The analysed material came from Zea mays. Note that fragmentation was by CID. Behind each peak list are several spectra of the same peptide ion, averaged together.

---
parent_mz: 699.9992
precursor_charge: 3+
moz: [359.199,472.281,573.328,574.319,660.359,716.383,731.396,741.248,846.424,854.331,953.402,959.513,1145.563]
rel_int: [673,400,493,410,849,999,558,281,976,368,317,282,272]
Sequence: AMMDEYLVGEIDASTIPSR, very high, 99%
Elemental formula: C89H144N22O32S2
Theoretical neutral mass: 2096.9758 Da
Backbone bonds with an ion: 10 of 18
Residues whose order the peaks leave open: A1-Y6, G9-E10, P17-R19
Identified fragments: 359.20 is y3, 472.28 is y4, 573.33 is y5, 660.36 is y6, 731.40 is y7, 741.25 is b6, 846.42 is y8, 854.33 is b7, 953.40 is b8, 959.51 is y9, 1145.56 is y11